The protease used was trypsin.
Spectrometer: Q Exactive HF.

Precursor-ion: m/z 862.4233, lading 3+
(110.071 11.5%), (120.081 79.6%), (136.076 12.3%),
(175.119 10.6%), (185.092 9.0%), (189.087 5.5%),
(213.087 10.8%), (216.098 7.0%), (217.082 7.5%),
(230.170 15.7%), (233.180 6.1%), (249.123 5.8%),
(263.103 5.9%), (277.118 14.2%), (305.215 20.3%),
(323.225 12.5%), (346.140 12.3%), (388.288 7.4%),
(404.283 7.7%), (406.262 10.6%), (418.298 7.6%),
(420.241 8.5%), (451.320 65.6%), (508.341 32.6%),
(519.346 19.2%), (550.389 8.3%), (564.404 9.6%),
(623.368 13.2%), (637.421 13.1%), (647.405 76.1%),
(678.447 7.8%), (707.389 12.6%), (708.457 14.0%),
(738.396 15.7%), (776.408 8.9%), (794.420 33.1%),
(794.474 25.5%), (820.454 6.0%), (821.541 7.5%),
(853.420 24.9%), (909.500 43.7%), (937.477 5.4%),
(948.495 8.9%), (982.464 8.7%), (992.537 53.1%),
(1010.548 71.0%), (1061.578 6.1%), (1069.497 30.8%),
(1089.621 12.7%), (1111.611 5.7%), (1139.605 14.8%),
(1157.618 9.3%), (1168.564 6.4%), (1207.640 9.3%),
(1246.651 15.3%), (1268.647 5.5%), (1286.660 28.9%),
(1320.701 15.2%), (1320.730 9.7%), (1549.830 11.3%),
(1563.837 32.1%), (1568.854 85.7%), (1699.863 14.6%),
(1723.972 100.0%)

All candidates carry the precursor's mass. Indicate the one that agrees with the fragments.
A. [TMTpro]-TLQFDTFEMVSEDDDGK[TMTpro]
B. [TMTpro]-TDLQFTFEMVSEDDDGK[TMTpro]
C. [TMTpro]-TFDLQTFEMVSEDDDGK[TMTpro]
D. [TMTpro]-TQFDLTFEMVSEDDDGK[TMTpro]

A, i.e. [TMTpro]-TLQFDTFEMVSEDDDGK[TMTpro]. Match counts for b and y ions: 16 for A, 13 for B, 13 for C and 13 for D.

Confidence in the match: high, 99%
Peaks accounted for:
120.081 → imm. F
189.087 → int(DT-CO)
217.082 → int(DT)
249.123 → int(TF)
263.103 → int(FD)
277.118 → int(FE)
305.215 → tag ion
406.262 → b1
451.320 → y1
508.341 → y2
519.346 → b2
623.368 → y3
647.405 → b3
738.396 → y4
794.474 → b4
853.420 → y5
909.500 → b5
982.464 → y6
992.537 → b6-H2O
1010.548 → b6
1069.497 → y7
1139.605 → b7-H2O
1157.618 → b7
1168.564 → y8
1268.647 → b8-H2O
1286.660 → b8